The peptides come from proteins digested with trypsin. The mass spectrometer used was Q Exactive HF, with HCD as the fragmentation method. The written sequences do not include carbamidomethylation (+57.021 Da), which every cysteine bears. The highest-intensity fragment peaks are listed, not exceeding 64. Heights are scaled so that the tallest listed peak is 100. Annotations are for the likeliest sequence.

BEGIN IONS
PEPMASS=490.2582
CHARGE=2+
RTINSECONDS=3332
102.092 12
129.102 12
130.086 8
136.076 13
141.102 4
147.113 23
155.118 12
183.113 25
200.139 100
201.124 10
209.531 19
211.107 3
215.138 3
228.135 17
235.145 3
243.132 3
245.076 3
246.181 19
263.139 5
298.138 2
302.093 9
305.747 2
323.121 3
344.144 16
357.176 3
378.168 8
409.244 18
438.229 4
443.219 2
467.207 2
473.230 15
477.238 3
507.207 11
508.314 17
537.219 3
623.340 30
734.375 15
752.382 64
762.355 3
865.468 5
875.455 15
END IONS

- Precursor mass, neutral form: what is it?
  Evaluating 2 × (m/z − 1.00728) gives 978.502 Da.

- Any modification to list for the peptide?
  No, there is none to report.

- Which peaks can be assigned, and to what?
  a2: 200.14
y6: 752.38
y5: 623.34
y1: 147.11
y2: 246.18
y3: 409.24
b2: 228.14
y4: 508.31
internal EDV: 344.14
y6-H2O: 734.38
imm. Y: 136.08
y1-H2O: 129.10
internal EDVY: 507.21
y1-NH3: 130.09
internal DVY: 378.17
y7: 865.47
internal VY: 263.14
internal VY-CO: 235.15
internal ED: 245.08
b3: 357.18
b2-NH3: 211.11
internal DVYV: 477.24

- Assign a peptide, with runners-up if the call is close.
  1. NLEDVYVK, probability 99%